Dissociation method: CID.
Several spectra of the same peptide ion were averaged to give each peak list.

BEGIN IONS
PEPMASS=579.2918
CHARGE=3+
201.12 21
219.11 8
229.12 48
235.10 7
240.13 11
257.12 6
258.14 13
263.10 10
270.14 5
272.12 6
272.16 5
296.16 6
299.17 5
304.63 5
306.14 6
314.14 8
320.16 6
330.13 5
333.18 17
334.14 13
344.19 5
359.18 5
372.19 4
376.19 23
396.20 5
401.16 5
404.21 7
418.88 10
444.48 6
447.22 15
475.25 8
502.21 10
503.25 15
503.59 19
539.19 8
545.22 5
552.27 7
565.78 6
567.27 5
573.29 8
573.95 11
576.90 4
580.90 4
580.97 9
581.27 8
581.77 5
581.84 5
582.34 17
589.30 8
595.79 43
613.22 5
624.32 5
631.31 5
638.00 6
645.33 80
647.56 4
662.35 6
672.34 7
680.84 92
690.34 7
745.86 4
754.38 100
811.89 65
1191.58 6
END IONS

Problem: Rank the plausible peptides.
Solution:
1. LDFAVSREQTNAAGEK: 99%

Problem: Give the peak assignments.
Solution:
333.18: y3+
404.21: y4+
475.25: y5+
589.30: y6+
690.34: y7+
552.27: y10++
595.79: y11++
645.33: y12++
680.84: y13++
754.38: y14++
503.25: y14+++
811.89: y15++
229.12: b2+
376.19: b3+
447.22: b4+
631.31: b11++
258.14: y2-H2O+
672.34: y7-H2O+
745.86: y14-NH3++
565.78: b10-NH3++
201.12: a2+
573.29: p-H2O+++
235.10: internal DF-CO
257.12: internal NAA
263.10: internal DF
334.14: internal DFA
503.59: y14+++ iso1